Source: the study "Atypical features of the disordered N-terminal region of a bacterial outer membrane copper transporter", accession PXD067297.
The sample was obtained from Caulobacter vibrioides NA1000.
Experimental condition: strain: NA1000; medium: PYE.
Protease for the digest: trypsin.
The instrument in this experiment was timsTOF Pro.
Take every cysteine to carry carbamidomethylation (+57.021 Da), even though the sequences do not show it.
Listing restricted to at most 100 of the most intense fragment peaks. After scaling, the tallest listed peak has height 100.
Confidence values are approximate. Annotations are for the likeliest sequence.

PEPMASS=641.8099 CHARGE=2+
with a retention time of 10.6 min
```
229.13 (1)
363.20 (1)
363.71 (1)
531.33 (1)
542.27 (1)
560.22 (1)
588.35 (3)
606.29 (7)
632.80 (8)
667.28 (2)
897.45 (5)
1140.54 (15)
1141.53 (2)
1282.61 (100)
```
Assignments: 531.33 y5; 588.35 y6 +G; 363.20 y7++ +H; 897.45 y9 +GD; 542.27 y11++ +GE; 1140.54 y12 +G; 606.29 y13++ +A; 229.13 y2-NH3; 632.80 precursor-H2O++; 1282.61 precursor
ID: AAGGEGDHGTALAR, high, 99%
Mods: none; Mass error: -0.7 ppm; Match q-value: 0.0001; Source protein: Conserved membrane spanning protein (CCNA_03122, A0A0H3CE02); Residues: 78-91; Organism: Caulobacter vibrioides; Observed mass: 1281.605 Da; Residues the ladder does not order: G4-E5, G6-D7, T10-R14